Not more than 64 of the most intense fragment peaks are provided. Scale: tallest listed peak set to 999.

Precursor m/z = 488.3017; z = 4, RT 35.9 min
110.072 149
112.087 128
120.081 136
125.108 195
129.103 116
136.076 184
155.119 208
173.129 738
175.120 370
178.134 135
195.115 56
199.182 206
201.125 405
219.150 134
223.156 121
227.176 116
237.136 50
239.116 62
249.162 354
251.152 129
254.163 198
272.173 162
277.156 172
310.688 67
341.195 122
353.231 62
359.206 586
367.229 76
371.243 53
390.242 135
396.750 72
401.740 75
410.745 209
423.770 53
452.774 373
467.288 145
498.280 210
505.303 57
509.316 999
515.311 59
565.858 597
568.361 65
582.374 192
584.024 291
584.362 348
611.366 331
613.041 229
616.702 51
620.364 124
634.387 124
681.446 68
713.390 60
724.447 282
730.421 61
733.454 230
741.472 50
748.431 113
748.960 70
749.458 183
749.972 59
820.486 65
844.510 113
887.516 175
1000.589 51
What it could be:
1) LSPRKTHLLYILRPSR (confidence 0.99)
Chemical formula: C89H152N28O21
Theoretical neutral mass: 1949.1687 Da
Bonds covered: 12 of 15
Protein: Dickkopf-like protein 1 (DKKL1, Q9UK85)
Position in protein: 225-240
Protein's organism: Homo sapiens
Precursor neutral mass: 1949.178 Da
Fragment ions:
- 509.316: y8 2+
- 173.129: a2
- 565.858: y9 2+
- 359.206: y3
- 201.125: b2
- 452.774: y7 2+
- 175.120: y1
- 249.162: LY-CO internal
- 584.362: y14 3+ isotope
- 611.366: y5-NH3
- 584.024: y14 3+
- 724.447: y6-NH3
- 733.454: PRKTHL internal
- 613.041: y15 3+
- 498.280: y4-NH3
- 410.745: b7 2+
- 199.182: LL-CO internal
- 254.163: PR internal
- 582.374: b5
- 136.076: Y immonium
- 887.516: y7-NH3
- 277.156: LY internal
- 110.072: H immonium
- 467.288: b8 2+
- 390.242: LLY internal
- 251.152: HL internal
- 112.087: R-NH3 immonium
- 620.364: PRKTH internal
- 634.387: y10 2+
- 341.195: y3-H2O
- 223.156: HL-CO internal
- 227.176: LL internal
- 401.740: b7-H2O 2+
- 748.960: y12 2+
- 820.486: b7
- 239.116: TH internal
- 515.311: y4
- 371.243: y6 2+
- 1000.589: y8-NH3
- 741.472: y6

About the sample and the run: The sample under study is from Homo sapiens. Proteolytic enzyme: trypsin. The experiment used HCD for fragmentation.